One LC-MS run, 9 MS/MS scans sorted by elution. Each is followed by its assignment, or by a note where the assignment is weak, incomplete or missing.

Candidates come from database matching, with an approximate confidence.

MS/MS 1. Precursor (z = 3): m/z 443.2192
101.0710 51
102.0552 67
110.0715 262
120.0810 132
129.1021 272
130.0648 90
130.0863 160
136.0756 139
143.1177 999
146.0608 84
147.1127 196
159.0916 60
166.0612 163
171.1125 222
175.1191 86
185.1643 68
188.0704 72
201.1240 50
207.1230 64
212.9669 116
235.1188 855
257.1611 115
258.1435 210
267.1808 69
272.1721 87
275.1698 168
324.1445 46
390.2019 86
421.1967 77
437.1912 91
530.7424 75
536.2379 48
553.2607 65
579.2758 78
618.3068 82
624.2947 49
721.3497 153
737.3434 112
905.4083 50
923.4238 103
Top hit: GLPHW[Oxidation]PAYDQK
Match confidence: 70%
Close rivals: none found
Annotation: [(143.1177, "a2"), (235.1188, "int. PH"), (129.1021, "y1-18"), (110.0715, "immonium H"), (171.1125, "b2"), (258.1435, "y2-17"), (147.1127, "y1"), (275.1698, "y2"), (130.0863, "y1-17"), (721.3497, "y6"), (136.0756, "immonium Y"), (257.1611, "y2-18"), (923.4238, "y7"), (437.1912, "int. PHW[Oxidation]"), (390.2019, "y3"), (579.2758, "y9^2"), (530.7424, "y8^2"), (553.2607, "y4"), (207.1230, "int. PH-28"), (159.0916, "immonium W"), (101.0710, "immonium Q"), (905.4083, "y7-18"), (624.2947, "y5"), (536.2379, "y4-17")]

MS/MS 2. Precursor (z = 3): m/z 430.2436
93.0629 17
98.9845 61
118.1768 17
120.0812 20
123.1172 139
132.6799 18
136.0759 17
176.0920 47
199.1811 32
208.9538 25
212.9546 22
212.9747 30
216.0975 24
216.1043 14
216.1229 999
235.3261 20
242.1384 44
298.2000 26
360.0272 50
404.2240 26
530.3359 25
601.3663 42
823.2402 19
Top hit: VM[Oxidation]LAQAQLIER isolated at M+1
Match confidence: 40%
Close rivals: none found
Annotation: [(530.3359, "y4")]

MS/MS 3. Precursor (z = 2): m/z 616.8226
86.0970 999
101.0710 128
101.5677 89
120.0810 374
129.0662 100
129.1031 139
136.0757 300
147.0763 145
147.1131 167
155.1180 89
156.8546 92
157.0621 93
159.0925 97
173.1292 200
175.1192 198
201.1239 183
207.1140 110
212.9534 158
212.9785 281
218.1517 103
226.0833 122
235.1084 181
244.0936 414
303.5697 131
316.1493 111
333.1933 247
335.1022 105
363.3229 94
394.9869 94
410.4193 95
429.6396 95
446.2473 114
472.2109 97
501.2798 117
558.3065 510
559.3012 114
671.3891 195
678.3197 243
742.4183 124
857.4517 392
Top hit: SSSLDALGPAWK isolated at M+1
Match confidence: 99%
Close rivals: none found
Molecular formula: C55H86N14O18
Cleavages seen: 7 of 11
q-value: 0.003
Annotation: [(86.0970, "immonium L/I"), (558.3065, "y5"), (244.0936, "b3-18"), (857.4517, "y8"), (333.1933, "y2"), (173.1292, "int. SL-28"), (671.3891, "y6"), (201.1239, "int. SL"), (147.1131, "y1"), (147.0763, "a2"), (129.1031, "y1-18"), (742.4183, "y7"), (501.2798, "y4"), (316.1493, "int. SLD"), (472.2109, "b5-18"), (159.0925, "immonium W"), (157.0621, "b2-18")]

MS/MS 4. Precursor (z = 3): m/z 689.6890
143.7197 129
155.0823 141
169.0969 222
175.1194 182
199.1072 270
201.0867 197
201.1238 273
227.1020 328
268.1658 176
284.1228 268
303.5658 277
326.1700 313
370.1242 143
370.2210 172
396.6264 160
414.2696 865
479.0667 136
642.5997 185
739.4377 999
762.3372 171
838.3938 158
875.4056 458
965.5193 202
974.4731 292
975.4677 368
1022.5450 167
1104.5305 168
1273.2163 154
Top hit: AVGM[Dioxidation]HSFLVAGPEPLDPAVK
Match confidence: 35%
Close rivals: none found
Annotation: [(739.4377, "y7"), (414.2696, "y4"), (875.4056, "b8"), (227.1020, "int. PE"), (326.1700, "int. PLD"), (974.4731, "b9"), (199.1072, "int. PE-28"), (284.1228, "int. GPE"), (169.0969, "int. PA"), (965.5193, "y9"), (268.1658, "int. PAV"), (370.2210, "y7^2"), (762.3372, "b7"), (1022.5450, "y10"), (155.0823, "int. GP")]

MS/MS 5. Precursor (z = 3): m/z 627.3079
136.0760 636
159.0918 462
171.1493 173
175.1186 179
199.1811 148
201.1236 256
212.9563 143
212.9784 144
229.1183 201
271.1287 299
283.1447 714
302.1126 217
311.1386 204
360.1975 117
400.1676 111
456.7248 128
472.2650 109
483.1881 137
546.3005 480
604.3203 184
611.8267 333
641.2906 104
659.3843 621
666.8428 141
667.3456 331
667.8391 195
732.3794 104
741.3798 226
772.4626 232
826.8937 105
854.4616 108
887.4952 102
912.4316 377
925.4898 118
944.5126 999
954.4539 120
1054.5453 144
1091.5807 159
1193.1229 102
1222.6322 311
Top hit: IDWDQPAEAIHNW[Oxidation]IR
Match confidence: 70%
Close rivals: none found
Annotation: [(159.0918, "immonium W"), (611.8267, "y10^2"), (1222.6322, "y10"), (201.1236, "a2"), (741.3798, "y5"), (229.1183, "b2"), (604.3203, "y4"), (175.1186, "y1"), (1054.5453, "y8"), (666.8428, "y11-18^2"), (925.4898, "y7"), (472.2650, "y3-18"), (854.4616, "y6")]

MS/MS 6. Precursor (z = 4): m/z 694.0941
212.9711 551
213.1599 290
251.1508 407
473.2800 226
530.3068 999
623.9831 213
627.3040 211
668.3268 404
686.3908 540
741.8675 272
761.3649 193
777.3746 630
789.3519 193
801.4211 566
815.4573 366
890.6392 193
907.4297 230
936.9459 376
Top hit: HLVGGERDPM[Oxidation]NLFAFGDVDGVGINAR isolated at M+1
Match confidence: 85%
Close rivals: none found
Molecular formula: C120H186N36O38S
Cleavages seen: 9 of 25
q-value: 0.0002
Annotation: [(530.3068, "y5"), (777.3746, "b14^2"), (801.4211, "y8"), (686.3908, "y7"), (251.1508, "b2"), (668.3268, "b12^2"), (936.9459, "b17^2"), (213.1599, "int. LV"), (741.8675, "b13^2"), (473.2800, "y4")]

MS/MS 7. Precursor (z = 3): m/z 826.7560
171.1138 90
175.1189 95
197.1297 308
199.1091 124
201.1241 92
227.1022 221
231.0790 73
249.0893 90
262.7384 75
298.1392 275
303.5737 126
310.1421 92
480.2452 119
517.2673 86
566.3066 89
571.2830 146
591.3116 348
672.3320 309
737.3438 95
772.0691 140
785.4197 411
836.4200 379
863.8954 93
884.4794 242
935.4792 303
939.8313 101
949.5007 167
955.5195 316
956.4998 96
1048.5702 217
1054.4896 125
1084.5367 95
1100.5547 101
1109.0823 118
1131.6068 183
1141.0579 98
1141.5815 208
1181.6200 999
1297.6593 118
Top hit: VPPDGLQEVLTM[Oxidation]PEAVLTGHTEK isolated at M+1
Match confidence: 90%
Close rivals: none found
Molecular formula: C108H177N27O37S
Cleavages seen: 10 of 22
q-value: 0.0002
Annotation: [(1181.6200, "y11"), (785.4197, "y7"), (836.4200, "b8"), (591.3116, "y11^2"), (955.5195, "y9"), (672.3320, "y6"), (197.1297, "b2"), (935.4792, "b9"), (298.1392, "int. PEA"), (884.4794, "y8"), (227.1022, "int. PE"), (1048.5702, "b10"), (1131.6068, "b11-18"), (571.2830, "y5"), (199.1091, "int. PE-28"), (480.2452, "int. PPDGL"), (1141.0579, "y21^2"), (310.1421, "int. PPD"), (249.0893, "int. TM[Oxidation]"), (171.1138, "int. GL"), (231.0790, "int. TM[Oxidation]-18")]

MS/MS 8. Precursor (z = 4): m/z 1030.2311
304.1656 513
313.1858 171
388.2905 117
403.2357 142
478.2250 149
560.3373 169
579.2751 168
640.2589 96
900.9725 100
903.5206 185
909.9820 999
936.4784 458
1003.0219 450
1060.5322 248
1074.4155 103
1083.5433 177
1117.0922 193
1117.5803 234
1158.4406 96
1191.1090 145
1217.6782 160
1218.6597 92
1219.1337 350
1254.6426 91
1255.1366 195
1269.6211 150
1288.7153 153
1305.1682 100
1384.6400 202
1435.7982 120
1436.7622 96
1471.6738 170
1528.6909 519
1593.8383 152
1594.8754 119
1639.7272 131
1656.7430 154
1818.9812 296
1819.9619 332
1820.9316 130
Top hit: QAIDDDC[Propionamide]NQTGQM[Oxidation]TAGFLDWPQGTFASQVTLEGDKIK isolated at M+2
Match confidence: 90%
Close rivals: none found
Molecular formula: C176H271N47O63S2
Cleavages seen: 16 of 36
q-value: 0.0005
Annotation: [(909.9820, "y17^2"), (1003.0219, "y18^2"), (1219.1337, "y22^2"), (1818.9812, "y17"), (1060.5322, "y19^2"), (1255.1366, "y23^2 iso1"), (1117.0922, "y20^2"), (903.5206, "y8"), (313.1858, "b3"), (560.3373, "y5"), (1217.6782, "y11"), (1288.7153, "y12"), (1593.8383, "y15"), (1435.7982, "y13"), (388.2905, "y3"), (1074.4155, "b9"), (1305.1682, "y24^2"), (900.9725, "y17-18^2"), (640.2589, "b6-18"), (1158.4406, "b10-17"), (1254.6426, "y23^2")]

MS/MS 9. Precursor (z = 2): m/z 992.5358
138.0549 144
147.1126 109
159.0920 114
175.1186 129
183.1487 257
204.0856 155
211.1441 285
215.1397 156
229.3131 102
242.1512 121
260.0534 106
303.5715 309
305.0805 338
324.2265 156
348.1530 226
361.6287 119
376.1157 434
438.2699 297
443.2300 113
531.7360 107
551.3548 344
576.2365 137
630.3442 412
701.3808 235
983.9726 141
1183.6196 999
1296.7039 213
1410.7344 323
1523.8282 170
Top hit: SYPILNIPE[Methyl]ELAPVATDK
Match confidence: 20%
Close rivals: SYPILNIPEE[Methyl]LAPVATDK [20%]
These differ only in where the modification sits.
Annotation for the leading candidate: [(1183.6196, "y11"), (630.3442, "y6"), (551.3548, "int. PILNI"), (1410.7344, "y13"), (438.2699, "int. PILN"), (211.1441, "int. PI"), (183.1487, "int. PI-28"), (701.3808, "y7"), (348.1530, "b3"), (1296.7039, "y12"), (1523.8282, "y14"), (324.2265, "int. PIL"), (443.2300, "b4-18"), (147.1126, "y1")]

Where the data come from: Sample organism: Bos taurus. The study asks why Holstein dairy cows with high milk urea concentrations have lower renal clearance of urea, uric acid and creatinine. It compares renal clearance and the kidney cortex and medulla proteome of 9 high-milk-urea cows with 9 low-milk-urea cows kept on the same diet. The sample: strain: German Holstein; material: kidney cortex and medulla; medium: total mixed ration, 15% crude protein. Digestion enzyme: trypsin. The mass spectrometer was Q Exactive HF.